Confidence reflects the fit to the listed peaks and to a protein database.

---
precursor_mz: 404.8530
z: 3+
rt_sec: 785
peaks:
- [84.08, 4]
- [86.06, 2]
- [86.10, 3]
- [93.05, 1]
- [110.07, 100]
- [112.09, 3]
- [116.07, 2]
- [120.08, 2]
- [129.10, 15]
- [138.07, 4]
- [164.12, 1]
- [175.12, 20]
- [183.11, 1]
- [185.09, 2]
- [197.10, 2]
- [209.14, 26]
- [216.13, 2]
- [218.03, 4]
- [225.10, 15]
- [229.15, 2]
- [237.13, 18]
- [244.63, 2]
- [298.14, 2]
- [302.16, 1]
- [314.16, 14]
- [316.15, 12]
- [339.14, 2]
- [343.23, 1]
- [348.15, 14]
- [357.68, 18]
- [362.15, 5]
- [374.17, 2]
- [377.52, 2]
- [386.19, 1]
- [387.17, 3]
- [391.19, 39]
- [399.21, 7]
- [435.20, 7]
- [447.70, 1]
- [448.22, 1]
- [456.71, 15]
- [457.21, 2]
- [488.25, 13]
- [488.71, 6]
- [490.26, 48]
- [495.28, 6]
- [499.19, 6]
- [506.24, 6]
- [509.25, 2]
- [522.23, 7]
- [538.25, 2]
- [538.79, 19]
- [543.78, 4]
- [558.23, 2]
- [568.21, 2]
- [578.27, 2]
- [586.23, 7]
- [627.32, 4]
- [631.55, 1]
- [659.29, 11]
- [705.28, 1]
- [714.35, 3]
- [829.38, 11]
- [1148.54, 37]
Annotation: 175.12 y(1) +R, 391.19 y(3) +SE, 490.26 y(4) +V, 627.32 y(5) +H, 314.16 y(5) 2+, 714.35 y(6) +S, 357.68 y(6) 2+, 829.38 y(7) +D, 488.71 y(8) 2+ +M[Oxidation], 538.25 y(9) 2+ +V, 237.13 b(2) +HV, 499.19 b(4) +M[Oxidation]D, 586.23 b(5) +S, 362.15 b(6) 2+ +H, 374.17 y(3)-NH3, 456.71 y(8)-CH4SO 2+, 506.24 y(9)-CH4SO 2+, 435.20 b(4)-CH4SO, 522.23 b(5)-CH4SO, 568.21 b(5)-H2O, 659.29 b(6)-CH4SO, 705.28 b(6)-H2O, 209.14 a(2), 558.23 a(5), 197.10 SH-CO internal, 225.10 SH internal, 298.14 VSE-H2O internal, 316.15 VSE internal, 110.07 imm. H, 112.09 imm. R-NH3
Peptide: HVM[Oxidation]DSHVSER 0.99
Chemical formula: C48H77N17O18S
Monoisotopic mass: 1211.5353 Da
Mass error: +1.5 ppm
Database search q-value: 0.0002
Protein: Pleckstrin homology domain-containing family G member 3 (PLEKHG3, A1L390)
Protein positions: 912-921
Organism: Homo sapiens

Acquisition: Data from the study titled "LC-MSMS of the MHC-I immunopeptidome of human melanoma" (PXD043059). This one is from Homo sapiens. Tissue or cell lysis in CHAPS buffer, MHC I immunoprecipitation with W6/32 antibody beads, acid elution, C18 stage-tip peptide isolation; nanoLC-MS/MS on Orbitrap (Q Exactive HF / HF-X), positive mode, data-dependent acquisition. Recorded for this sample: extract: MHC class I immunoprecipitated peptides. Enzyme field: none; sample not digested.